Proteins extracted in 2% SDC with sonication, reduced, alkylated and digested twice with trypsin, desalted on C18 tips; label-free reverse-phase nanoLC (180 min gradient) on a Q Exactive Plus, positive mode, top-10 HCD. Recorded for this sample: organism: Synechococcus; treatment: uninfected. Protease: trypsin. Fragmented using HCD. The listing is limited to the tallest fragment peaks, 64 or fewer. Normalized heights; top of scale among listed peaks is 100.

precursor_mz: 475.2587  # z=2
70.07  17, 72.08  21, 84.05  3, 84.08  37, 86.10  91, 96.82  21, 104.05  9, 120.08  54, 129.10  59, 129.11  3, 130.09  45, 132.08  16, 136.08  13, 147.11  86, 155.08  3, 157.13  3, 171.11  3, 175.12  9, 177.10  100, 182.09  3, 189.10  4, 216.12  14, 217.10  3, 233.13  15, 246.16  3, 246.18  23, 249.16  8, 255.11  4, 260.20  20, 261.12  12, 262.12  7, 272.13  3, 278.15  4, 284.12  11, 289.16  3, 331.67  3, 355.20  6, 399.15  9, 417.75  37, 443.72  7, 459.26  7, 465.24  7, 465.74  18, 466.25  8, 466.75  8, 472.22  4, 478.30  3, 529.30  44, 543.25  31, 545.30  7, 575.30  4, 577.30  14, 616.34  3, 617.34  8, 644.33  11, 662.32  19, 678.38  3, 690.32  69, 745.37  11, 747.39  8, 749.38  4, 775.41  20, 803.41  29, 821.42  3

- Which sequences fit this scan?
  DRAEAFLK
Assignment confidence: 99%

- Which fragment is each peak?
  immonium L/I = 86.10, y1 = 147.11, b6 = 690.32, y1-H2O = 129.10, immonium F = 120.08, y1-NH3 = 130.09, y7²⁺ = 417.75, immonium K-NH3 = 84.08, b5 = 543.25, b7 = 803.41, a7 = 775.41, y2 = 260.20, a6 = 662.32, parent-NH3²⁺ = 466.75, b4 = 472.22, b2-NH3 = 255.11, y4 = 478.30, b2 = 272.13, y6 = 678.38, immonium E-H2O = 84.05

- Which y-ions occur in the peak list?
  y1, y2, y4, y6 and y7.

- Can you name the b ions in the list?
  b2, b4, b5, b6 and b7.